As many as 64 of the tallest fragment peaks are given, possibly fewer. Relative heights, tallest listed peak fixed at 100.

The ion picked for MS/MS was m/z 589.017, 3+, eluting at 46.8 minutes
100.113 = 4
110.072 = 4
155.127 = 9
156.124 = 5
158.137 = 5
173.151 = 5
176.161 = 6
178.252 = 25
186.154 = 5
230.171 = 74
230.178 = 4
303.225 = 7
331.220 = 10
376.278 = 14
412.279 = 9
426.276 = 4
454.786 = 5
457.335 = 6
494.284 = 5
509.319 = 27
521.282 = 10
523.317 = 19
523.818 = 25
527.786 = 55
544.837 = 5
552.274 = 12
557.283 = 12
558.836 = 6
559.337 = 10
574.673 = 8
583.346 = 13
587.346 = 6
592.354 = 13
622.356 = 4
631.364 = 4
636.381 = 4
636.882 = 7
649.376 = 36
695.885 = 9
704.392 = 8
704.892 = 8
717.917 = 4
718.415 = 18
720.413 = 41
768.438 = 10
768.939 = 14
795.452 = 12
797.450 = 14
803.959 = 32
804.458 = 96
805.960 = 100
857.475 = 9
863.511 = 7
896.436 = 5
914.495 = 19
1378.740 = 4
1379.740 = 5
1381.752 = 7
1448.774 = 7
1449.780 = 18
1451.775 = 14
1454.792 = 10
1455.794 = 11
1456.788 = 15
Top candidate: (+229.16)-TYK(+229.16)GHAGSEK(+229.16)
Confidence: firm, 99%
Chemical formula: C70[13C]12H132N17[15N]3O22; Intensity explained: 32%; Bonds covered: 8 of 9; From protein: Small ribosomal subunit protein uS19 (rpsS, B8G1X0)
Fragment ions:
100.113 = 4 (?)
110.072 = 4 (H immonium)
155.127 = 9 (?)
156.124 = 5 (?)
158.137 = 5 (?)
173.151 = 5 (?)
176.161 = 6 (?)
178.252 = 25 (?)
186.154 = 5 (?)
230.171 = 74 (cleaved tag)
230.178 = 4 (?)
303.225 = 7 (a1)
331.220 = 10 (b1)
376.278 = 14 (y1)
412.279 = 9 (?)
426.276 = 4 (b3^2)
454.786 = 5 (b4^2)
457.335 = 6 (?)
494.284 = 5 (b2)
509.319 = 27 (?)
521.282 = 10 (?)
523.317 = 19 (b5^2)
523.818 = 25 (b5^2 isotope)
527.786 = 55 (?)
544.837 = 5 (?)
552.274 = 12 (?)
557.283 = 12 (?)
558.836 = 6 (b6^2)
559.337 = 10 (?)
574.673 = 8 (?)
583.346 = 13 (?)
587.346 = 6 (b7^2)
592.354 = 13 (y3)
622.356 = 4 (?)
631.364 = 4 (y4-H2O)
636.381 = 4 (y8^2)
636.882 = 7 (?)
649.376 = 36 (y4)
695.885 = 9 (?)
704.392 = 8 (?)
704.892 = 8 (?)
717.917 = 4 (y9^2)
718.415 = 18 (?)
720.413 = 41 (y5)
768.438 = 10 (?)
768.939 = 14 (?)
795.452 = 12 (?)
797.450 = 14 (?)
803.959 = 32 (?)
804.458 = 96 (?)
805.960 = 100 (?)
857.475 = 9 (y6)
863.511 = 7 (?)
896.436 = 5 (?)
914.495 = 19 (y7)
1378.740 = 4 (?)
1379.740 = 5 (?)
1381.752 = 7 (?)
1448.774 = 7 (?)
1449.780 = 18 (?)
1451.775 = 14 (?)
1454.792 = 10 (?)
1455.794 = 11 (?)
1456.788 = 15 (?)

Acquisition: Material from Desulfitobacterium hafniense DCB-2 was analysed. Conditions of this sample: strain: DCB-2; material: cells; extract: OFF-Gel peptide fraction; fraction: 11. Enzymatic digestion was performed using trypsin. Recorded with HCD fragmentation (instrument: Orbitrap Fusion Lumos).